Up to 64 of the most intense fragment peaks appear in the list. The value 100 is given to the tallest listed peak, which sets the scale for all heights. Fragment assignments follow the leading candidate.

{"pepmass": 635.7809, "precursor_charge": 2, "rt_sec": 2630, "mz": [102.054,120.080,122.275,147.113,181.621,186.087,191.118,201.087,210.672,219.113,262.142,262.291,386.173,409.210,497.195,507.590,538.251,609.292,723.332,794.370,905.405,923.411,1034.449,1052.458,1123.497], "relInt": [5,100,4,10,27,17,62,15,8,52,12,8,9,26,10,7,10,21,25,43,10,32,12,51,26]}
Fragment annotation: 147.113 -> y_1; 262.142 -> y_2; 409.210 -> y_3; 538.251 -> y_4; 609.292 -> y_5; 723.332 -> y_6; 794.370 -> y_7; 923.411 -> y_8; 1052.458 -> y_9; 1123.497 -> y_10; 219.113 -> b_2; 905.405 -> y_8-18; 1034.449 -> y_9-18; 191.118 -> a_2; 186.087 -> int(AN); 201.087 -> int(AE); 102.054 -> imm(E); 120.080 -> imm(F)
Likeliest peptide: FAEEANAEFDK 99%
Mass error: -3.2 ppm | Intensity explained: 88% | Backbone bonds with an ion: 10 of 10 | Order taken from the database: none

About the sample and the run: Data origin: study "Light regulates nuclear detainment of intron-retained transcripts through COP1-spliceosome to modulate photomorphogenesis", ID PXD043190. The material is from Arabidopsis thaliana. Proteolytic enzyme: trypsin. The spectra come from Orbitrap Fusion, and fragmentation was by HCD.